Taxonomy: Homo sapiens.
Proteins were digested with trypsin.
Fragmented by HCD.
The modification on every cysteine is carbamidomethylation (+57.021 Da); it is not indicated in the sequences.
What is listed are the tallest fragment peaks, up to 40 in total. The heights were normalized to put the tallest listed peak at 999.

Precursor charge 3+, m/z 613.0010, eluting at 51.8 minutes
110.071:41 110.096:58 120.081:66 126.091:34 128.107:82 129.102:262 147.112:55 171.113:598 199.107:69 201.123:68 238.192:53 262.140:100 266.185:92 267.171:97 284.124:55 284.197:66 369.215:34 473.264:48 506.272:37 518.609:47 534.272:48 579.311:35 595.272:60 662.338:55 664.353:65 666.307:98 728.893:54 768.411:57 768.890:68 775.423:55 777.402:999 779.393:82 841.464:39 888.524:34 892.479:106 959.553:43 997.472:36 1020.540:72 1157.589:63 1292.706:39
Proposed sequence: [Acetyl]-LKPEGLHQLLAGFEDK [0.99]
Mods: acetylation on the N-terminus
Elemental formula: C84H133N21O25
Monoisotopic mass: 1835.9781 Da
Protein: Inosine triphosphate pyrophosphatase (ITPA, Q9BY32)
Protein's organism: Homo sapiens
Neutral mass: 1835.981 Da
Stretches of unproven order: L1-K2, P3-E4, G5-L6, G12-E14
Fragment assignments:
mz,ion
147.112,y1
262.140,y2
595.272,y5
666.307,y6
779.393,y7
892.479,y8
1020.540,y9
1157.589,y10
579.311,y10++
664.353,y12++
777.402,y14++
284.197,b2
473.264,b8++
129.102,y1-H2O
768.890,y14-NH3++
266.185,b2-H2O
267.171,b2-NH3
128.107,a1
171.113,int. GL
284.124,int. PEG
534.272,int. PEGLH
110.071,H immonium
120.081,F immonium